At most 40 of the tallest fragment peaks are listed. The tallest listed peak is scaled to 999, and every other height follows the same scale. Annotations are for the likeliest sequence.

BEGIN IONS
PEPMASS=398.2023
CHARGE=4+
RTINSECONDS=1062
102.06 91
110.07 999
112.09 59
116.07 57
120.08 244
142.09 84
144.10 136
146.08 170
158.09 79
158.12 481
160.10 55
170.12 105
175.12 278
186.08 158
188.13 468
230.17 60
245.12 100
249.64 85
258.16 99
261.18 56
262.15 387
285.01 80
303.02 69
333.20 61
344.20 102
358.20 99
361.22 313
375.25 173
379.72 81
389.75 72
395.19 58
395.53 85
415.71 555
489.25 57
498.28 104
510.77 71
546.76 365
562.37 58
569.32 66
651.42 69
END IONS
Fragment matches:
102.06: immonium E
110.07: immonium H
112.09: immonium R-NH3
120.08: immonium F
158.09: y1-NH3
175.12: y1
230.17: tag ion
245.12: y2-NH3
249.64: y4^2
258.16: b2^2
262.15: y2
358.20: b4^2
361.22: y3
415.71: b5^2
489.25: b6^2
498.28: y4
546.76: b7^2
569.32: b3-NH3
Shortlist:
- (+229.16)-ERAEDFDHVSR [0.99]
Molecular formula: C64[13C]4H105N20[15N]O23 | Theoretical neutral mass: 1588.7797 Da | Share of listed intensity explained: 60% | Bond coverage: 8 of 10 | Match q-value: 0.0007 | Species: Mus musculus | Order not fixed by the main ion series: E1-R2, A3-E4

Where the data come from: Source organism: Mus musculus. Sample conditions: strain: C57BL/6 background; material: tibialis anterior muscle; health: mixed: healthy and Duchenne muscular dystrophy models; multiplexed genotypes: wild type, mdx, mdx52 (3 mice each); fraction: IEF fraction 59. The proteins underwent trypsin digestion. The instrument in this experiment was Q Exactive; ions were fragmented by HCD.